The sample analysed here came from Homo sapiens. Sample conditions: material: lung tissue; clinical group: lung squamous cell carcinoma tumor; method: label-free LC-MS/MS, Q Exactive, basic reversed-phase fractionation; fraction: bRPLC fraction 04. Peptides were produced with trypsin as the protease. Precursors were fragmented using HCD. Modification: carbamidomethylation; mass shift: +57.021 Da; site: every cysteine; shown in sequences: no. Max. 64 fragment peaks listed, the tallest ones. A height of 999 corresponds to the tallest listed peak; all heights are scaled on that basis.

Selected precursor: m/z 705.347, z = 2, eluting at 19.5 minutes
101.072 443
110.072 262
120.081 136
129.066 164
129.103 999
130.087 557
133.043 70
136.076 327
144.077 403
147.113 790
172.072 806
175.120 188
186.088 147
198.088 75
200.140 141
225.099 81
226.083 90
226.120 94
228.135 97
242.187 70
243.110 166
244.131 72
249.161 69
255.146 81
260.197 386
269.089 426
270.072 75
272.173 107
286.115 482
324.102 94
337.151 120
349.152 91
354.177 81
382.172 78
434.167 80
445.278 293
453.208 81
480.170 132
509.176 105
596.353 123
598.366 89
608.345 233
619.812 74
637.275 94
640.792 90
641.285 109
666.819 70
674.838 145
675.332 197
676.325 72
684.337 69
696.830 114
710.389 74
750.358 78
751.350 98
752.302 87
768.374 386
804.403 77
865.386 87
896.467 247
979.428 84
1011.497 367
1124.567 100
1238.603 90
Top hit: (+43.01)-QNLDKCYGQIK
How sure: high, 99%
Other contenders: -
Mods: carbamylation on the N-terminus
Formula: C59H96N18O20S
Monoisotopic mass: 1408.6769 Da
Share of listed intensity explained: 68%
Cleavages seen: 9 of 10
Organism: Homo sapiens
Neutral mass: 1408.679 Da
Fragment ions:
101.072 443 imm(Q)
110.072 262 n/a
120.081 136 n/a
129.066 164 n/a
129.103 999 y1-H2O
130.087 557 y1-NH3
133.043 70 imm(C(cam))
136.076 327 imm(Y)
144.077 403 a1
147.113 790 y1
172.072 806 b1
175.120 188 n/a
186.088 147 int GQ
198.088 75 n/a
200.140 141 int NL-CO
225.099 81 n/a
226.083 90 n/a
226.120 94 n/a
228.135 97 int NL
242.187 70 y2-H2O
243.110 166 n/a
244.131 72 int DK
249.161 69 n/a
255.146 81 n/a
260.197 386 y2
269.089 426 b2-NH3
270.072 75 n/a
272.173 107 n/a
286.115 482 b2
324.102 94 int CY
337.151 120 n/a
349.152 91 int YGQ
354.177 81 n/a
382.172 78 b3-NH3
434.167 80 n/a
445.278 293 y4
453.208 81 n/a
480.170 132 n/a
509.176 105 n/a
596.353 123 n/a
598.366 89 n/a
608.345 233 y5
619.812 74 y10^2+
637.275 94 n/a
640.792 90 n/a
641.285 109 n/a
666.819 70 n/a
674.838 145 n/a
675.332 197 n/a
676.325 72 n/a
684.337 69 n/a
696.830 114 p-NH3^2+
710.389 74 n/a
750.358 78 n/a
751.350 98 y6-NH3
752.302 87 n/a
768.374 386 y6
804.403 77 n/a
865.386 87 n/a
896.467 247 y7
979.428 84 n/a
1011.497 367 y8
1124.567 100 n/a
1238.603 90 n/a